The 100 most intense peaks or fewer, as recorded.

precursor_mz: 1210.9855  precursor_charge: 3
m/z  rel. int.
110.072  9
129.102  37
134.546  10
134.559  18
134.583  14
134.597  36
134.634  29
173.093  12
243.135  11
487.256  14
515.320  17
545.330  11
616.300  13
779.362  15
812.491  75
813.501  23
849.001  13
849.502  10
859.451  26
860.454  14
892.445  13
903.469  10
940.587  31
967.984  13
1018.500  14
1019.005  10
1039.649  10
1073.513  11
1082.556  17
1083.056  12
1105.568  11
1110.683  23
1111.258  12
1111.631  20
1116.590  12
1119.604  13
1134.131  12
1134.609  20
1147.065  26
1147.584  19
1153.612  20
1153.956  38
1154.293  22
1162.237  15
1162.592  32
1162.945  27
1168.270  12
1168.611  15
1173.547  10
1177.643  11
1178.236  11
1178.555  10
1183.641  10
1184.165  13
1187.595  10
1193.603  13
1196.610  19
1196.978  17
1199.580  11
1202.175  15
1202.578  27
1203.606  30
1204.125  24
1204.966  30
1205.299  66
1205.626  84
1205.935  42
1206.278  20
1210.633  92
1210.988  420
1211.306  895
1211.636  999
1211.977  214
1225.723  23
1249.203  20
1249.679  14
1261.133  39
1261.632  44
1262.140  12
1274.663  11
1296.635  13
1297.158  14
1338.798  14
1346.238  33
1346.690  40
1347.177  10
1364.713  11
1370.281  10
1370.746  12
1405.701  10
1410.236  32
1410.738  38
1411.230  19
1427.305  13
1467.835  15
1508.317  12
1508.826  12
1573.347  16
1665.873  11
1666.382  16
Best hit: TAKGEEYLNKMVEAGALETKEIDAVKPGLGLVEK
Estimated confidence: 99%
Alternative assignments: nothing close
Modifications: none | Species: Methanococcus maripaludis | Measured neutral mass: 3629.935 Da
Peak identities: 129.102: y1-H2O, 173.093: b2, 243.135: int LE, 487.256: b5, 545.330: y5, 616.300: b6, 779.362: b7, 812.491: y8, 813.501: y8 M+1, 849.001: y16 2+, 849.502: y16 2+ M+1, 892.445: b8, 903.469: b17 2+, 940.587: y9, 967.984: b18 2+, 1018.500: b19 2+, 1019.005: b19 2+ M+1, 1039.649: y10, 1082.556: b20 2+, 1083.056: b20 2+ M+1, 1110.683: y11, 1116.590: b10-H2O, 1134.131: y22 2+, 1147.065: b21 2+, 1183.641: y23 2+, 1203.606: b22 2+, 1204.966: precursor-H2O 3+, 1205.299: precursor-H2O 3+ M+1, 1205.626: precursor-H2O 3+ M+2, 1210.988: precursor 3+, 1225.723: y12, 1249.203: y24 2+, 1261.133: b23 2+, 1261.632: b23 2+ M+1, 1262.140: b23 2+ M+2, 1296.635: b24 2+, 1338.798: y13, 1346.690: b12-H2O, 1364.713: b12, 1370.281: y26 2+, 1410.236: b26 2+, 1410.738: b26 2+ M+1, 1411.230: b26 2+ M+2, 1467.835: y14, 1508.317: y28 2+, 1508.826: y28 2+ M+1, 1665.873: y31 2+, 1666.382: y31 2+ M+1

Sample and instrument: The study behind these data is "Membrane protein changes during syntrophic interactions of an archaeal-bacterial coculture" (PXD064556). The study covers Nitratidesulfovibrio vulgaris str. Hildenborough and Methanococcus maripaludis S2. The sample: treatment: monoculture; material: whole cells; medium: CCMA medium, anaerobic, 37 °C; time: stationary phase. The enzyme used for digestion was trypsin. Fragment spectra were generated by HCD and measured on Orbitrap Exploris 480.